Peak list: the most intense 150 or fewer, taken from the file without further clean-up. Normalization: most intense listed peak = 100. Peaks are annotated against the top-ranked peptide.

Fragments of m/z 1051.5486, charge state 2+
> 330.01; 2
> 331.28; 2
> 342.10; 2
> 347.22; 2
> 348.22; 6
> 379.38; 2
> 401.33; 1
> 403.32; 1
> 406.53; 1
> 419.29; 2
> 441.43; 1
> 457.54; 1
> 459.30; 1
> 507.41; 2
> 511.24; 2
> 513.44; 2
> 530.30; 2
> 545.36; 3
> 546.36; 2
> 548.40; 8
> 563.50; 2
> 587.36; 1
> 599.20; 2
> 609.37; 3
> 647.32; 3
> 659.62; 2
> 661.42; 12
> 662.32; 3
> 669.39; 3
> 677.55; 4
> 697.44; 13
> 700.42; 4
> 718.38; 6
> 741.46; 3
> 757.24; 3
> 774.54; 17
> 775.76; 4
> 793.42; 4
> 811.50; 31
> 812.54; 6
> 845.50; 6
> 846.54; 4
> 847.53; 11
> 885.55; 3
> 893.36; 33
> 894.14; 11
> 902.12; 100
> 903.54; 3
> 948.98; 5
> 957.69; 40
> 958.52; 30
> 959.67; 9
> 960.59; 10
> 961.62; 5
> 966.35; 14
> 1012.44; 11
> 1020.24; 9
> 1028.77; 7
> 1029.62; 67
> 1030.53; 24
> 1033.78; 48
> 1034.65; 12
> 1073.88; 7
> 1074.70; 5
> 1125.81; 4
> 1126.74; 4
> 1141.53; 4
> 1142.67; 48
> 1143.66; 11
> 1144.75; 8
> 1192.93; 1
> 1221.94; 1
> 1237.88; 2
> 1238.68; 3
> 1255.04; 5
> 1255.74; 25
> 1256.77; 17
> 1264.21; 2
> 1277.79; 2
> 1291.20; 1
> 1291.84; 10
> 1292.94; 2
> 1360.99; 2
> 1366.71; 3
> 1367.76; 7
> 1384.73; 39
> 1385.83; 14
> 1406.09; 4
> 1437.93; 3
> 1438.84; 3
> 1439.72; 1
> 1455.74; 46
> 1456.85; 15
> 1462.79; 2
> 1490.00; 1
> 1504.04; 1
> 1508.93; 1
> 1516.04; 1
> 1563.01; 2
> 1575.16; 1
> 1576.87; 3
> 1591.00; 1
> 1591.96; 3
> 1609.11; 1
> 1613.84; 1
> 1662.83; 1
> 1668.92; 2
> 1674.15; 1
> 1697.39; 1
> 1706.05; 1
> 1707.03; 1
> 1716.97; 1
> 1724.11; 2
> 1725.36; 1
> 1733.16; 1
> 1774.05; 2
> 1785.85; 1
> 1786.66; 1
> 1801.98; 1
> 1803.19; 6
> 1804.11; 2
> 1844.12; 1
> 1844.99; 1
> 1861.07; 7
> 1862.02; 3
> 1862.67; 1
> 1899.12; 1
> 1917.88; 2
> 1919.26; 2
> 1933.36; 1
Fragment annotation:
* 697.44 = y6
* 811.50 = y7 +N
* 1029.62 = y9 +AF
* 1142.67 = y10 +I
* 1255.74 = y11 +I
* 1384.73 = y12 +E
* 1455.74 = y13 +A
* 1591.96 = y14 +K[Label:13C(6)15N(2)]
* 902.12 = y16++ +PN
* 511.24 = b5
* 647.32 = b6 +K[Label:13C(6)15N(2)]
* 718.38 = b7 +A
* 847.53 = b8 +E
* 960.59 = b9 +I
* 1144.75 = b11 +IA
* 1291.84 = b12 +F
* 1462.79 = b14 +NG
* 1576.87 = b15 +N
* 1724.11 = b16 +F
* 1861.07 = b17 +H
* 793.42 = y7-H2O
* 1012.44 = y9-NH3
* 1238.68 = y11-NH3
* 1366.71 = y12-H2O
* 1367.76 = y12-NH3
* 1437.93 = y13-H2O
* 1438.84 = y13-NH3
* 957.69 = y17-H2O++
* 700.42 = b7-H2O
* 812.54 = y7 M+1
* 961.62 = b9 M+1
* 1030.53 = y9 M+1
* 1143.66 = y10 M+1
* 1256.77 = y11 M+1
* 1292.94 = b12 M+1
* 1385.83 = y12 M+1
* 1439.72 = y13-NH3 M+1
* 1456.85 = y13 M+1
* 1862.02 = b17 M+1
Top hit: GIEPNK[Label:13C(6)15N(2)]AEIIAFNGNFHGR[Label:13C(6)15N(4)]
Certainty: near certain, 99%
Runners-up: -
Calculated mass: 2101.0824 Da; Precursor mass error: +0.1 ppm; Intensity explained: 62%; Bond coverage: 14 of 18; Protein: Ornithine aminotransferase 2 (rocD2, P60297); Residues: 126-144; Taxon: Staphylococcus aureus

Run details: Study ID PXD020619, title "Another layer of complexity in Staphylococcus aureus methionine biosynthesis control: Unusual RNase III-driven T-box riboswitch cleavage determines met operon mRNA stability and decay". Organism(s): Staphylococcus aureus subsp. aureus str. Newman. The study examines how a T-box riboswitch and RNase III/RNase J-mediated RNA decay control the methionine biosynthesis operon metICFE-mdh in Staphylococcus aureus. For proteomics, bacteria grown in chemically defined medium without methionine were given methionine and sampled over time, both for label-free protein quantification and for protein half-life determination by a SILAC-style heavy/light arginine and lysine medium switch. Experimental condition: strain: Newman; material: cells; medium: chemically defined medium without methionine; treatment: methionine addition after methionine deprivation; dose: 10 mM methionine. enzyme=trypsin. Fragment tolerance: 0.5 m/z.